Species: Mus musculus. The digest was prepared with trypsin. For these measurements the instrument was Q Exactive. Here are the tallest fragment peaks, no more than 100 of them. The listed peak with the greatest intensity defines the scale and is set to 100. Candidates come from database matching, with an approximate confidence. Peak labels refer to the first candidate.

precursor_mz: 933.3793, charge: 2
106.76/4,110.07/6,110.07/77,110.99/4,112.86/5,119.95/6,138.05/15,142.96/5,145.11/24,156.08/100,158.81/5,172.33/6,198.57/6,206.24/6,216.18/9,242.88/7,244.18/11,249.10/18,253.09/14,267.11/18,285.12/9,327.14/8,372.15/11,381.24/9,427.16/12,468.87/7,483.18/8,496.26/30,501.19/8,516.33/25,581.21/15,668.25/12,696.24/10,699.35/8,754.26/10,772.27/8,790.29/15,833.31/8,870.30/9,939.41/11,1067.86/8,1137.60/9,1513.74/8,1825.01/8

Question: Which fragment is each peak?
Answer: 156.08 (y1 +H), 285.12 (y2 +E), 372.15 (y3 +S), 501.19 (y4 +E), 790.29 (y7 +SSD), 244.18 (b1 +[iTRAQ4plex]-V), 381.24 (b2 +H), 496.26 (b3 +D), 939.41 (b7), 267.11 (y2-H2O), 483.18 (y4-H2O), 772.27 (y7-H2O), 216.18 (a1), 253.09 (int(HD)), 427.16 (int(HSSD)), 110.07 (imm H), 145.11 (cleaved tag)

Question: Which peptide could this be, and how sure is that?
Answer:
1. [iTRAQ4plex]-VHDGPC[Carbamidomethyl]EHSSDESEH | 99%

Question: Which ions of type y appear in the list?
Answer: y1, y2, y3, y4 and y7.

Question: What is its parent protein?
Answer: Serine protease inhibitor Kazal-type 8 (Spink8, Q09TK9), residues 91 to 105.

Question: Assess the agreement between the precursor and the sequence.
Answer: Since the calculated m/z is 933.3775, the error works out to +2.0 ppm.

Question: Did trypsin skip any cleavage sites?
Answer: None.